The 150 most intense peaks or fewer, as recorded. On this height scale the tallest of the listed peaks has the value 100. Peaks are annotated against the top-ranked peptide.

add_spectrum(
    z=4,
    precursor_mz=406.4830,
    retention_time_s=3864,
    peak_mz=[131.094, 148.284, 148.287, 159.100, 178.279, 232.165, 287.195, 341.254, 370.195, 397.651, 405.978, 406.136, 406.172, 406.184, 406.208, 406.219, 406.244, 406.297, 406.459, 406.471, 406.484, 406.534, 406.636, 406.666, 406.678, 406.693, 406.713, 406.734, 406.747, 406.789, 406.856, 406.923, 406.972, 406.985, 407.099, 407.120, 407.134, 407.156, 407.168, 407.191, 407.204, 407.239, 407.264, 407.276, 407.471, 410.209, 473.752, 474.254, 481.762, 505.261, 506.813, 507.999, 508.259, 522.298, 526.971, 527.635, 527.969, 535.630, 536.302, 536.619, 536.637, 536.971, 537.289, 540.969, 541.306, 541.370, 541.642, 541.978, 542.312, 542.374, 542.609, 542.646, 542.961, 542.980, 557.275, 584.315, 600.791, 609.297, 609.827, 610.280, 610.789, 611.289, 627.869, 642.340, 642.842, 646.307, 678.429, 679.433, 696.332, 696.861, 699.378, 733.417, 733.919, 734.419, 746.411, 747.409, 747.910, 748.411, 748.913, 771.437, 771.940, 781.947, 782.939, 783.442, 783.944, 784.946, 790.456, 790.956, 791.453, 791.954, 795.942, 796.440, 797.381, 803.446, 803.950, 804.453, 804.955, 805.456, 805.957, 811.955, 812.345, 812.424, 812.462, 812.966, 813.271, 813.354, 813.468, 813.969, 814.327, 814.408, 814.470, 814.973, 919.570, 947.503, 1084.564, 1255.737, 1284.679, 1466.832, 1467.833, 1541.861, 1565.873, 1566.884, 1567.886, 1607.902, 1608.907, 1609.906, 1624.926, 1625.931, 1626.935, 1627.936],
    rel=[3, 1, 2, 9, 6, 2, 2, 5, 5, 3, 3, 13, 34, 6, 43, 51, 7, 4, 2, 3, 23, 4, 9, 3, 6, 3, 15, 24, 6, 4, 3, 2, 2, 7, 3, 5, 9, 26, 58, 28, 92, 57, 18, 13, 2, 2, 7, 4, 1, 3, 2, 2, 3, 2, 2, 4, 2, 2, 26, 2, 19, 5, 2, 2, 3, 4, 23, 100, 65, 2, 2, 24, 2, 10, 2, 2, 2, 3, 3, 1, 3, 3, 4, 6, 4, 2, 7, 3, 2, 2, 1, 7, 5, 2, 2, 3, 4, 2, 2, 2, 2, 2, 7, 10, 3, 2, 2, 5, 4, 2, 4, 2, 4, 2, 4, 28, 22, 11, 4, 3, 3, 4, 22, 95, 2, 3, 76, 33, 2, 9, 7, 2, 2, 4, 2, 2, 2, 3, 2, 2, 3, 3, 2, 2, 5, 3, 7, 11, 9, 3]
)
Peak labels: 584.315 (y5), 159.100 (z1 +R), 370.195 (z3 +NP), 473.752 (z8^2), 642.340 (z11^2 +SIH), 747.409 (z13^2 +LP), 341.254 (c3 +ILP), 678.429 (c6 +SIH), 919.570 (c8 +QL), 627.869 (c11^2 +HPT), 733.417 (c13^2 +NP), 947.503 (z8+H), 1084.564 (z9+H), 1284.679 (z11+H), 406.484 (p^4), 541.642 (p^3), 811.955 (p^2), 474.254 (z8^2 iso1), 642.842 (z11^2 iso1), 679.433 (c6 iso1), 733.919 (c13^2 iso1), 734.419 (c13^2 iso2), 747.910 (z13^2 iso1), 748.411 (z13^2 iso2), 748.913 (z13^2 iso3)
Proposed peptide: ILPSIHQLHPTNPR (prob. 99%)
Modifications: none
Molecular formula: C73H119N23O19
Mass error: -1.5 ppm
Bond coverage: 6 of 13
Taxon: Mus musculus
Order taken from the database: L2-P3, S4-H6, Q7-L8, H9-T11, N12-P13

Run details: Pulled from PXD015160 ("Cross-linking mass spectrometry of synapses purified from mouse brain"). Source species: Mus musculus. Experimental condition: material: hippocampal synaptosomes; treatment: DSSO cross-linking. Protein digestion was performed with trypsin. The instrument was LTQ Orbitrap, and the fragmentation method was ETD.